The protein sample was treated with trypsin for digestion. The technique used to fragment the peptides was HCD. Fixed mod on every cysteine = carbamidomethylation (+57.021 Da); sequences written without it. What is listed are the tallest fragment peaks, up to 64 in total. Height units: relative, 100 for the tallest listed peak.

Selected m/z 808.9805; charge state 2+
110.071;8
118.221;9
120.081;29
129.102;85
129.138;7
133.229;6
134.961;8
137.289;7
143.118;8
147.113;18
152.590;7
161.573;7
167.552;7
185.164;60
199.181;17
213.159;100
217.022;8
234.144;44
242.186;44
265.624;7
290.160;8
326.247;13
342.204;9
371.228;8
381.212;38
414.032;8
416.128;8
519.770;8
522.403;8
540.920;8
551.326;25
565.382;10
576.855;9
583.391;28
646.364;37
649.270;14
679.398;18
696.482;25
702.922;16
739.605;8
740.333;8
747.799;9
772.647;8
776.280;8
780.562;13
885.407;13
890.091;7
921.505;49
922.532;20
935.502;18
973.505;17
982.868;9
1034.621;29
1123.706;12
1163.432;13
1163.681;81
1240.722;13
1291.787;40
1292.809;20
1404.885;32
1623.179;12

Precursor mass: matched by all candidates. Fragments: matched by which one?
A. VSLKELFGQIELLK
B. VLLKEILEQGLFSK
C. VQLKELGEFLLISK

Answer: B
Matches (b and y ions) = 2 for A, 10 for B and 2 for C.

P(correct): 99%
Matched peaks:
120.08  immonium F
129.10  y1-H2O
147.11  y1
185.16  a2
213.16  b2
234.14  y2
326.25  b3
371.23  int LKE
381.21  y3
551.33  y5
565.38  b5-H2O
583.39  b5
646.36  y11 2+
702.92  y12 2+
921.51  y8